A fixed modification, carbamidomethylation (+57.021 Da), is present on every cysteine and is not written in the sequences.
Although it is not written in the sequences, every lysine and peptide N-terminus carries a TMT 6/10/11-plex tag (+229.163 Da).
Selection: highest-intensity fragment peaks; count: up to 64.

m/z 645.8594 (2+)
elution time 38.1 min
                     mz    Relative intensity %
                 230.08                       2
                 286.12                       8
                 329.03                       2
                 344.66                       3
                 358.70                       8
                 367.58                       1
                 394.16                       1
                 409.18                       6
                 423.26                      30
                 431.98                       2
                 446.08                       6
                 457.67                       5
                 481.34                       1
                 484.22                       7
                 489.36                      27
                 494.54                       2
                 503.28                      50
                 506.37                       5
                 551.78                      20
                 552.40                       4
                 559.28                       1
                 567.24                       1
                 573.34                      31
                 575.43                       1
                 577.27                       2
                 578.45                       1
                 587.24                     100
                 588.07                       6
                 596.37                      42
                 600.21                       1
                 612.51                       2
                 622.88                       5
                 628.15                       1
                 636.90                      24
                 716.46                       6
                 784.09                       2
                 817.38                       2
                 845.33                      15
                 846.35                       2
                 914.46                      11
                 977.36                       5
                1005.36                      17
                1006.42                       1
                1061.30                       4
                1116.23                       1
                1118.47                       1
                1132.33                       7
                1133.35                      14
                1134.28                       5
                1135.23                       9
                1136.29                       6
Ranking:
1. KEECPAV, 95%
Theoretical neutral mass: 1289.7055 Da; Error: -1.0 ppm; Matched intensity: 50%; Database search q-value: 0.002; Source protein: Protein disulfide-isomerase (P4hb, P09103); Position in protein: 311-317; Measured neutral mass: 1289.704 Da; Residues the ladder does not order: A6-V7
Fragment matches: 286.12 y3 | 446.08 y4 | 503.28 b4^2 | 551.78 b5^2 | 587.24 b1 | 588.07 b1 13C | 636.90 p-H2O^2 | 716.46 b2 | 845.33 b3 | 846.35 b3 13C | 977.36 a4 | 1005.36 b4 | 1006.42 b4 13C

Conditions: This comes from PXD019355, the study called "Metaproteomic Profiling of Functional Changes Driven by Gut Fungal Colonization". Source species: Mus musculus. Proteolysis was carried out with trypsin. Fragmentation by CID; spectra measured on Orbitrap Fusion Lumos. Fragments were measured at unit resolution, so match them within 0.5 m/z.